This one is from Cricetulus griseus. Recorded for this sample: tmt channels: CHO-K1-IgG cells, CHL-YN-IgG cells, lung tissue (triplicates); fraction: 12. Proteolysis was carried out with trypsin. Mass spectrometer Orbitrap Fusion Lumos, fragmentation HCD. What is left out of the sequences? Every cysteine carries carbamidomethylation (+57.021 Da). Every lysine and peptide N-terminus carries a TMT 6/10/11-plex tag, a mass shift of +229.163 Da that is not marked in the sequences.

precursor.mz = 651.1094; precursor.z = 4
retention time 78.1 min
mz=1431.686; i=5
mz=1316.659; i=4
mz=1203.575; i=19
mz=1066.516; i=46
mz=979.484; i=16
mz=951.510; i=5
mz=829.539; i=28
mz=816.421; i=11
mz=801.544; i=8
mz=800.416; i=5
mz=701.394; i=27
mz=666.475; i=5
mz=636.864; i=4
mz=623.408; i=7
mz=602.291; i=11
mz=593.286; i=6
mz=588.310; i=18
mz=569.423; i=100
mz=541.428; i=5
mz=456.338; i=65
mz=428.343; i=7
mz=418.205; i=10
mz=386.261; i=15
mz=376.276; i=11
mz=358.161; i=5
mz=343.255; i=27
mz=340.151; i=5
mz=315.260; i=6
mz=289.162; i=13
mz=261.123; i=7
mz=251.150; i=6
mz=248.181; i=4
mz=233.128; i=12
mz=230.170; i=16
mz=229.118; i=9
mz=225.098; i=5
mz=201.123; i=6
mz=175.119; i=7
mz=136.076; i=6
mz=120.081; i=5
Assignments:
m/z 136.076: Imm-Y
m/z 175.119: y1
m/z 201.123: internal VE-28
m/z 225.098: internal HS
m/z 229.118: internal VE
m/z 230.170: tag ion
m/z 233.128: internal PY-28
m/z 251.150: internal LH
m/z 261.123: internal PY
m/z 289.162: y2
m/z 315.260: a1
m/z 340.151: internal ELD-18
m/z 343.255: b1
m/z 358.161: internal ELD
m/z 418.205: y3
m/z 428.343: a2
m/z 456.338: b2
m/z 541.428: a3
m/z 569.423: b3
m/z 588.310: y5
m/z 593.286: y10-18^2
m/z 602.291: y10^2
m/z 666.475: b4
m/z 701.394: y6
m/z 801.544: a5
m/z 816.421: y7
m/z 829.539: b5
m/z 979.484: y8
m/z 1066.516: y9
m/z 1203.575: y10
m/z 1316.659: y11
m/z 1431.686: y12
First choice: LILPYVELDLHSYDLGIENR (99%)
Chemical formula: C117[13C]4H190N27[15N]O35
Monoisotopic mass: 2600.4053 Da
Explained intensity: 90%
Backbone bonds with an ion: 16 of 19
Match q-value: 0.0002
Measured neutral mass: 2600.408 Da
Residues the ladder does not order: V6-L8, G16-I17